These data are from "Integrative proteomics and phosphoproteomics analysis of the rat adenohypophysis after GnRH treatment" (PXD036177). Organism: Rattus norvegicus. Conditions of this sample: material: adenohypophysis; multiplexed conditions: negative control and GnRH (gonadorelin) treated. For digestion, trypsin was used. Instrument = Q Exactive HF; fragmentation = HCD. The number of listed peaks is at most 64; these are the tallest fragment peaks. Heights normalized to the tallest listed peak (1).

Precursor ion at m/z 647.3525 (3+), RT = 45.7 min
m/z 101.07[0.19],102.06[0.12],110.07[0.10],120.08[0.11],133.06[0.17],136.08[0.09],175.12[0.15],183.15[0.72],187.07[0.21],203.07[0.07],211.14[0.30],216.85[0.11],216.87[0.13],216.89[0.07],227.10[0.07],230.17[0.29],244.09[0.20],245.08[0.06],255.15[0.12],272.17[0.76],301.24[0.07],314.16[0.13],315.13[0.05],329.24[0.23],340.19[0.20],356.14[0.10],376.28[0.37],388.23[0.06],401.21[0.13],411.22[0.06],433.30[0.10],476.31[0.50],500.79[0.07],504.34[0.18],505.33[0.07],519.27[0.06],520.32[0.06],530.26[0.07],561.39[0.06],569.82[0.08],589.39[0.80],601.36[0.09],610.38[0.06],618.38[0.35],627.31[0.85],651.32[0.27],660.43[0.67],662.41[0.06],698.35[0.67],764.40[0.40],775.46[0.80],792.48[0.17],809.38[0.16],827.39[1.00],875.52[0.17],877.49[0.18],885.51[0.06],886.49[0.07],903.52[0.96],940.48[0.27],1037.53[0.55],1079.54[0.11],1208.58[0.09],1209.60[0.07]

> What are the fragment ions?
101.07 Q immonium; 102.06 E immonium; 120.08 F immonium; 175.12 y1; 183.15 internal PI-CO; 187.07 internal AD; 211.14 internal PI; 227.10 internal PE; 230.17 cleaved tag; 244.09 internal DQ; 255.15 y2-NH3; 272.17 y2; 301.24 a1; 314.16 y5^2; 315.13 internal ADQ; 329.24 b1; 340.19 internal PIE; 356.14 internal PEE; 401.21 y3; 411.22 internal PIEA; 476.31 b2; 519.27 y9^2; 530.26 y4; 561.39 a3; 589.39 b3; 627.31 y5; 660.43 b4; 698.35 y6; 775.46 b5; 809.38 y7-H2O; 827.39 y7; 875.52 a6; 886.49 b6-NH3; 903.52 b6; 940.48 y8; 1037.53 y9

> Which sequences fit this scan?
1. (+229.16)-VFLADQPIEAPEEPR - 0.99